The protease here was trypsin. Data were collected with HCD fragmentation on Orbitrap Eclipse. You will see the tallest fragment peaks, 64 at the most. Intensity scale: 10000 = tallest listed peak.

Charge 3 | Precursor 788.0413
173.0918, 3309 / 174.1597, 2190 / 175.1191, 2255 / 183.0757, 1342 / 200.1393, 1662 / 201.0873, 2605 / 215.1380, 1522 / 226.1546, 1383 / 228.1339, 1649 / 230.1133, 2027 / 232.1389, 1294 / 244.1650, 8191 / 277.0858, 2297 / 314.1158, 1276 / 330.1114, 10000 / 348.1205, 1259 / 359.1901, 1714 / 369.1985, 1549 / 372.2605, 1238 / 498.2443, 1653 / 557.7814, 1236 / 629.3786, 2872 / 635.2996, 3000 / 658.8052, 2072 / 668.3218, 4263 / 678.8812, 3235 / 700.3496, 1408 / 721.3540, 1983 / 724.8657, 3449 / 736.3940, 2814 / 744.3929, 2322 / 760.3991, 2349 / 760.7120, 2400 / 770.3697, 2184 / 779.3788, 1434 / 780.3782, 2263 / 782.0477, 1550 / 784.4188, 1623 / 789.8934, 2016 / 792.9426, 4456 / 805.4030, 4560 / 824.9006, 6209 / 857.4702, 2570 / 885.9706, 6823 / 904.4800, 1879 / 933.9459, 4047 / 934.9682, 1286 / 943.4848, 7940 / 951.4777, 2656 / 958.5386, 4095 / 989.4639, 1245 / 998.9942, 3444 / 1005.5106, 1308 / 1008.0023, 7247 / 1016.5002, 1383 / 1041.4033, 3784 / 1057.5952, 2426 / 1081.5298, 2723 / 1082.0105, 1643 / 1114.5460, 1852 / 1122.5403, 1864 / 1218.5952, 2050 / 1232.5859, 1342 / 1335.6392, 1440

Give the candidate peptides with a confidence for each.
EAM(ox)EDGEIDGNKVTLDWAKPK
Conf.: 99%

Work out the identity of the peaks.
173.0918 [a2] | 183.0757 [b2-H2O] | 200.1393 [internal AK] | 201.0873 [b2] | 215.1380 [internal TL] | 226.1546 [y2-H2O] | 244.1650 [y2] | 277.0858 [internal M(ox)E] | 330.1114 [b3-H2O] | 348.1205 [b3] | 372.2605 [y3] | 629.3786 [y5] | 678.8812 [y12++] | 721.3540 [y19+++] | 736.3940 [y13++] | 744.3929 [y6] | 782.0477 [p-H2O+++] | 784.4188 [y14-NH3++] | 792.9426 [y14++] | 857.4702 [y15++] | 885.9706 [y16++] | 934.9682 [y17-NH3++] | 943.4848 [y17++] | 958.5386 [y8] | 998.9942 [y18-H2O++] | 1008.0023 [y18++] | 1057.5952 [y9] | 1081.5298 [y19++]